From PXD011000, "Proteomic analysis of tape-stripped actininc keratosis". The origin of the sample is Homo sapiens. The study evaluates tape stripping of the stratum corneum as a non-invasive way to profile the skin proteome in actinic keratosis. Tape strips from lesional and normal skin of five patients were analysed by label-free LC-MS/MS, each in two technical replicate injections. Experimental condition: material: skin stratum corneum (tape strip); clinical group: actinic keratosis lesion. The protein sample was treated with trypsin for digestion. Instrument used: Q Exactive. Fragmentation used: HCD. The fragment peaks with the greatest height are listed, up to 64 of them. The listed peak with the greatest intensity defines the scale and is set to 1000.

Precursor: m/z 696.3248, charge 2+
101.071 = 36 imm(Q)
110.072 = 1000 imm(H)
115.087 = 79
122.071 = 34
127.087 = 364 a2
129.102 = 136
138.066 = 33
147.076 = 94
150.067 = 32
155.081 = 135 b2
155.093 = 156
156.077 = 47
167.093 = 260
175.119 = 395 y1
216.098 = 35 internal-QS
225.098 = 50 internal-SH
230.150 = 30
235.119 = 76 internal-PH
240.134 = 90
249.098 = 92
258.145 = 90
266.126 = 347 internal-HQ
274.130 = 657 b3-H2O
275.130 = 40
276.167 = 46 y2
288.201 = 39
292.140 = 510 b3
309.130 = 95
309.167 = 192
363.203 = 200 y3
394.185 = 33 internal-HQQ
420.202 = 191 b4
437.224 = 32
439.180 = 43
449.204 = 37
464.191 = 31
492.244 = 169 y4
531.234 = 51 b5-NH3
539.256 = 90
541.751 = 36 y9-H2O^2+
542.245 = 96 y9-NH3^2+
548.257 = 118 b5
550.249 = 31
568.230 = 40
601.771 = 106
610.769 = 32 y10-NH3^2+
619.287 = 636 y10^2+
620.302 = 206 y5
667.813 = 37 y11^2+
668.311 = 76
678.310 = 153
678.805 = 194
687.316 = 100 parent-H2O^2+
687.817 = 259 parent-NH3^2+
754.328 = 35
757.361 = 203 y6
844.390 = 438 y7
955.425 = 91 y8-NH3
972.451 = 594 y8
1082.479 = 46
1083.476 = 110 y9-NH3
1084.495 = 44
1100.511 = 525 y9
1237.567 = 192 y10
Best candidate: GPHQQSHQESTR, probability 99%
PTMs: none
Molecular formula: C55H86N22O21
Calculated monoisotopic mass: 1390.6338 Da
Precursor mass error: +0.9 ppm
Cleavages seen: 11 of 11
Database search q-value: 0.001
Source protein: Filaggrin (FLG, P20930)
Species: Homo sapiens
Measured neutral mass: 1390.635 Da
Peptide ends: one end was not made by the enzyme
Residues the ladder does not order: none